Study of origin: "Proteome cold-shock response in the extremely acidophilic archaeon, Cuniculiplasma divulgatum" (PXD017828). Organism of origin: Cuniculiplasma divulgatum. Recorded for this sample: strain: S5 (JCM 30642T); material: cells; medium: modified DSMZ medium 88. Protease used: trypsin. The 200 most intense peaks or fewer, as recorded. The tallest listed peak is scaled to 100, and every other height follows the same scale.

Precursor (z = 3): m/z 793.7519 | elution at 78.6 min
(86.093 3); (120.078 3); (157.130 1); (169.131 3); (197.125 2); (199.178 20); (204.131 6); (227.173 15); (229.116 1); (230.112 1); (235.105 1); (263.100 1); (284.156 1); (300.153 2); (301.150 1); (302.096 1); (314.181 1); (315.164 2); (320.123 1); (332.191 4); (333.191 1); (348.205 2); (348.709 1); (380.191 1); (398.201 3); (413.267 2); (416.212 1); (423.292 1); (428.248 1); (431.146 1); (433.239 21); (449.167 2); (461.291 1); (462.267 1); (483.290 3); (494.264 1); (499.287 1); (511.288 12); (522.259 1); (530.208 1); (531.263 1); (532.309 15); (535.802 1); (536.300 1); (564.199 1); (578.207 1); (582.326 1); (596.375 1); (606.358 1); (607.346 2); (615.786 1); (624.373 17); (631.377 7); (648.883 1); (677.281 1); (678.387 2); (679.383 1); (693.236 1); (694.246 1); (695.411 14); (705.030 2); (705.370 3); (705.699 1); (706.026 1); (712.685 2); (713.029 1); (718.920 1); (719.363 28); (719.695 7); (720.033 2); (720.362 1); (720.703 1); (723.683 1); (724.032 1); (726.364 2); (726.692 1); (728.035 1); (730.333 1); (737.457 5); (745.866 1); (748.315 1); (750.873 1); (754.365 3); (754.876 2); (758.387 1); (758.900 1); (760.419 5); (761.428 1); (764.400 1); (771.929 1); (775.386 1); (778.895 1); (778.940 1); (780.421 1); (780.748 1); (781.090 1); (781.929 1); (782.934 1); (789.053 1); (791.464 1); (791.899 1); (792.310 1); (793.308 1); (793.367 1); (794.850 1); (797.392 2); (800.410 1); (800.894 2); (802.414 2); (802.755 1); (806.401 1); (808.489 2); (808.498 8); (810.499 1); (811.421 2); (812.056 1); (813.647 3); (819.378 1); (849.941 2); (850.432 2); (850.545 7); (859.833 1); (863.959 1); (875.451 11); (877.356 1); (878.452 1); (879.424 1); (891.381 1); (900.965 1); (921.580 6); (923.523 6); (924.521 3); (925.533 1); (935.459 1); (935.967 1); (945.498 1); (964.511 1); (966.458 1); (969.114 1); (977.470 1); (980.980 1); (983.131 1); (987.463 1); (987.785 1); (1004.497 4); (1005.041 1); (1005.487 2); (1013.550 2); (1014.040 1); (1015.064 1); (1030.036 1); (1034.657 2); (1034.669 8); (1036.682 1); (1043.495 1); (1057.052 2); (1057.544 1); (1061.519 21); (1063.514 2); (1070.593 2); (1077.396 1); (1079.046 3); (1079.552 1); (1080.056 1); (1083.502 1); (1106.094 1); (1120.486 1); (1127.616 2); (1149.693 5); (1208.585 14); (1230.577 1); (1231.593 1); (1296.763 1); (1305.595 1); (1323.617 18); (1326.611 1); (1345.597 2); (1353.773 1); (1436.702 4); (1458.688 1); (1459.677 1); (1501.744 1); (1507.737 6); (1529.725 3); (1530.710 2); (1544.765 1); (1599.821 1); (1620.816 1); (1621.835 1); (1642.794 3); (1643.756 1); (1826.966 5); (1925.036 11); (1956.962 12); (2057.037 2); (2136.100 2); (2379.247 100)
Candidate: LIPVSNLIAIDFGEDEVVTQGK with a sodium ion in place of a proton (+21.982 Da) (unlocalised) (confidence 0.90)
Source protein: Uncharacterized protein (CPM_0395, A0A1N5T0J0); Taxon: Cuniculiplasma divulgatum; Neutral mass: 2378.234 Da
Annotation: a2 (199.178), y2 (204.131), b2 (227.173), internal VSN (301.150), y3-H2O (314.181), y3-NH3 (315.164), internal DFG (320.123), y3 (332.191), y3 isotope (333.191), internal PVSN (398.201), y4-NH3 (416.212), b4 (423.292), internal SNLI (428.248), y4 (433.239), internal PVSNL (511.288), y5 (532.309), a6 (596.375), b6-H2O (606.358), b6-NH3 (607.346), y11++ (615.786), b6 (624.373), y6 (631.377), b7 (737.457), y7 (760.419), y7 isotope (761.428), b8 (850.545), y8 (875.451), y16++ (878.452), b9 (921.580), y17++ (935.459), y17++ isotope (935.967), b10 (1034.657), y10 (1083.502), b11 (1149.693), y11 (1230.577), b12 (1296.763), y12 (1345.597), b13 (1353.773), y13 (1458.688), y14 (1529.725), y15 (1642.794), y18 (1956.962), precursor (2379.247)